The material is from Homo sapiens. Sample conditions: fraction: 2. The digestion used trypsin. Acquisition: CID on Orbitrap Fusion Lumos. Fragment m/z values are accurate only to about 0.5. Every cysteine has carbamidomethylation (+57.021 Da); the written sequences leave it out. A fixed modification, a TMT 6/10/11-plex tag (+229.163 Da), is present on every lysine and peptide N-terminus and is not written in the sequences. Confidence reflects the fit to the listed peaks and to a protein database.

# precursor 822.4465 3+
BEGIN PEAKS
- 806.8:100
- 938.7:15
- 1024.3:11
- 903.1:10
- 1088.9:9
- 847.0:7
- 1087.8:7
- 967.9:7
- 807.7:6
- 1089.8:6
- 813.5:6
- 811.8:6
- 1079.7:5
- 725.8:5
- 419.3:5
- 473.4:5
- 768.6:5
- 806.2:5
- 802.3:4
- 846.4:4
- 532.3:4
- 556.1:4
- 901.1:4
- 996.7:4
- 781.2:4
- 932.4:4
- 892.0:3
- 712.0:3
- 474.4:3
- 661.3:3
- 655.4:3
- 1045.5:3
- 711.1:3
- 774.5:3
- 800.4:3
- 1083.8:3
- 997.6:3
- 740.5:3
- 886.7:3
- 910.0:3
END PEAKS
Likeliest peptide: QFEAPTLAEGFSAILEIPFR - 90%
Chemical formula: C113[13C]4H178N25[15N]O32
Calculated monoisotopic mass: 2464.3205 Da
Error: -1.1 ppm
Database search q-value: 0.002
Species: Homo sapiens
Observed mass: 2464.318 Da
Stretches of unproven order: Q1-P5, T6-I14, P18-R20
Interpreted peaks: y3 (419.3) | y4 (532.3) | y5 (661.3) | y6 (774.5) | b5 (802.3) | b15²⁺ (903.1) | b17²⁺ (1024.3)